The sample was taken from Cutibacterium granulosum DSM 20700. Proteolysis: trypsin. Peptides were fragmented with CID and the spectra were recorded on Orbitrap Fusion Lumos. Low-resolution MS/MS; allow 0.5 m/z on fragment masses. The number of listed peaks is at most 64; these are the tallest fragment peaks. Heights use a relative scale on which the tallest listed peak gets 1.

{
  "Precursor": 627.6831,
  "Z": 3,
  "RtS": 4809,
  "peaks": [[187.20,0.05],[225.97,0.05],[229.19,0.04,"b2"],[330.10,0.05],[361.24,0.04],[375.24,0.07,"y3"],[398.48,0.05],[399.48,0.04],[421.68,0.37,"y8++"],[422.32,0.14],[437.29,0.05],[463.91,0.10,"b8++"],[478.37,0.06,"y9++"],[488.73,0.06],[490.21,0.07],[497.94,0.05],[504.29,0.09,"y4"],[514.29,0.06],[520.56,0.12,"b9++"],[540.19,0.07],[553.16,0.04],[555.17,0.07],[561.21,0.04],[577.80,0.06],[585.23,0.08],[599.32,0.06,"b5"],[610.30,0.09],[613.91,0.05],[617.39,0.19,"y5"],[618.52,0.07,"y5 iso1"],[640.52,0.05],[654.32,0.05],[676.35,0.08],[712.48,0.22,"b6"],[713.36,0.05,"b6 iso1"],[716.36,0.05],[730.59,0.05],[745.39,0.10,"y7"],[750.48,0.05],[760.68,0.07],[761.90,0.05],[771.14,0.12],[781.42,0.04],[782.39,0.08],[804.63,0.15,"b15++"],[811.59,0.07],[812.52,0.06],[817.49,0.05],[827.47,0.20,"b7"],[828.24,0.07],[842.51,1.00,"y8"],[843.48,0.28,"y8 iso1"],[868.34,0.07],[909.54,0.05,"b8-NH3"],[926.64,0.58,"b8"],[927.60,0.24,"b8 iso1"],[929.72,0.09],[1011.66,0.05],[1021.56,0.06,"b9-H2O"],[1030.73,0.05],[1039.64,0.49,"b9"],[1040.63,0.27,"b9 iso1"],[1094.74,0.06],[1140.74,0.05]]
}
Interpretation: DIEQLLDVLPGAIETVR
Probability: 0.99
Modifications: none
Elemental formula: C83H141N21O28
Explained intensity: 66%
Bond coverage: 11 of 16
Order not shown by the fragments: D1-I2, E3-L5, G11-A12, V16-R17